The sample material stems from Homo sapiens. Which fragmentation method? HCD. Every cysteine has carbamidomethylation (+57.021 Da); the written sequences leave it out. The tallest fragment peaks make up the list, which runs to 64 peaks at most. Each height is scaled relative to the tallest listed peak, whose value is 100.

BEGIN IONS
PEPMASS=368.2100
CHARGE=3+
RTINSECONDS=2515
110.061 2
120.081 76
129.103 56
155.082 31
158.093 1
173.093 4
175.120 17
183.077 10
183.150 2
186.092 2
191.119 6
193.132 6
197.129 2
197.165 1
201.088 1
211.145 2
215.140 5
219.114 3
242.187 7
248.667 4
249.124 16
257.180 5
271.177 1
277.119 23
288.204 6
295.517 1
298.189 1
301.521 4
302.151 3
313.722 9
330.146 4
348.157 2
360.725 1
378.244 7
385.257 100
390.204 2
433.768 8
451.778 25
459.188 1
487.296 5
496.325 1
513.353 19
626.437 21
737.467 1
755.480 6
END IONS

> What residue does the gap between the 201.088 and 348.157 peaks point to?
The difference is 147.069, which corresponds to phenylalanine (F), residue mass 147.068.

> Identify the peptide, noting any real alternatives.
#1 Q(+0.98)AFELKPLR	90%

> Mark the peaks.
385.26 y3
120.08 Imm-F
451.78 y7^2
277.12 internal-FE
626.44 y5
513.35 y4
175.12 y1
249.12 internal-FE-28
183.08 b2-18
313.72 y5^2
242.19 internal-LK
378.24 y6^2
755.48 y6
191.12 internal-AF-28
288.20 y2
193.13 y3^2
257.18 y4^2
487.30 y8^2
301.52 y7^3
173.09 a2
248.67 y4-17^2
330.15 b3-18
219.11 internal-AF
348.16 b3
183.15 internal-PL-28
211.15 internal-PL
390.20 internal-FEL
158.09 y1-17
737.47 y6-18
496.33 y4-17
201.09 b2
271.18 y2-17
459.19 b4-18